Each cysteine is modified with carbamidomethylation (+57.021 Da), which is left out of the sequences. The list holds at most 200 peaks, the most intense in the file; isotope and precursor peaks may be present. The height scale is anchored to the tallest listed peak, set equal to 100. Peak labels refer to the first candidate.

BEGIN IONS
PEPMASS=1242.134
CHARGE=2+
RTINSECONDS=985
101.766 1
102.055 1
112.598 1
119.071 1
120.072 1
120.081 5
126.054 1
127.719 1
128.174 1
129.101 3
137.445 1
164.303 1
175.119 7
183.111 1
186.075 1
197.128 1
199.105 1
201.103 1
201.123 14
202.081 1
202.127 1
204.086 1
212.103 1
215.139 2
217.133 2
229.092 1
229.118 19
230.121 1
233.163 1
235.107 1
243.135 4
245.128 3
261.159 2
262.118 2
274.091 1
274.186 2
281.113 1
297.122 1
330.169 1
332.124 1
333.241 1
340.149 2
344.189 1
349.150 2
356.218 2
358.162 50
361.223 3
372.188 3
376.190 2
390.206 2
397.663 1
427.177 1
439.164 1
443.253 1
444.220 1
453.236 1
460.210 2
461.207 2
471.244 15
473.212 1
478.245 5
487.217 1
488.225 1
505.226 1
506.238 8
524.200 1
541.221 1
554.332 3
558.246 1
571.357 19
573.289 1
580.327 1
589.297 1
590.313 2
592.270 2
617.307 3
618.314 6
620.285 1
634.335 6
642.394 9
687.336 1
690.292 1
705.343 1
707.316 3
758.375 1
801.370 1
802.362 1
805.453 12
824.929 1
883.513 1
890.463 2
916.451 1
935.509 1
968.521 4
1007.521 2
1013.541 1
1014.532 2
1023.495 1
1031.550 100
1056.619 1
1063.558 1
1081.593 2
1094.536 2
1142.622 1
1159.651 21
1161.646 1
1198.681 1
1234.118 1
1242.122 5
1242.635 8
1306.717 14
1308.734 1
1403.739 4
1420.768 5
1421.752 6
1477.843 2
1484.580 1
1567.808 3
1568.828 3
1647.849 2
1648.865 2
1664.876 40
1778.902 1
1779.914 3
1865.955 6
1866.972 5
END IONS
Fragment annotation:
* 175.119 = y1 +R
* 274.186 = y2 +V
* 361.223 = y3 +S
* 571.357 = y5 +PI
* 642.394 = y6 +A
* 805.453 = y7 +Y
* 1031.550 = y9 +PE
* 1159.651 = y10 +K
* 580.327 = y10 2+
* 1306.717 = y11 +F
* 1420.768 = y12 +N
* 1567.808 = y13 +F
* 1664.876 = y14 +P
* 1778.902 = y15 +N
* 1865.955 = y16 +S
* 1063.558 = y18 2+ +LF
* 229.118 = b2 +DL
* 358.162 = b3 +E
* 471.244 = b4 +L
* 618.314 = b5 +F
* 705.343 = b6 +S
* 916.451 = b8 +NP
* 344.189 = y3-NH3
* 554.332 = y5-NH3
* 1013.541 = y9-H2O
* 1014.532 = y9-NH3
* 1142.622 = y10-NH3
* 1403.739 = y12-NH3
* 1647.849 = y14-NH3
* 340.149 = b3-H2O
* 453.236 = b4-H2O
* 687.336 = b6-H2O
* 801.370 = b7-H2O
* 802.362 = b7-NH3
* 201.123 = a2
* 330.169 = a3
* 443.253 = a4
* 202.081 = internal-SN
* 212.103 = internal-NP
* 215.139 = internal-LE-CO
* 217.133 = internal-PF-CO
* 233.163 = internal-LF-CO
* 235.107 = internal-FS
* 243.135 = internal-LE
* 245.128 = internal-PF
* 261.159 = internal-LF
* 262.118 = internal-FN
* 349.150 = internal-FSN
* 356.218 = internal-LEL
* 473.212 = internal-NPFN
* 506.238 = internal-PFNF
* 634.335 = internal-PFNFK
* 102.055 = immonium E
* 120.081 = immonium F
* 202.127 = a2 isotope
* 230.121 = b2 isotope
* 1648.865 = y14-NH3 isotope
* 1866.972 = y16 isotope
Suggested sequence: DLELFSNPFNFKPEYAPISVR (confidence 0.99)
Molecular formula: C117H171N27O33 | Monoisotopic mass: 2482.2533 Da | Matched intensity: 79% | Cleavages seen: 17 of 20

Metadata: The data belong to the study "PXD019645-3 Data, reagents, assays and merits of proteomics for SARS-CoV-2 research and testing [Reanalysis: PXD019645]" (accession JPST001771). The sample: material: cells. Digested with trypsin. Mass spectrometer used: Orbitrap Fusion Lumos.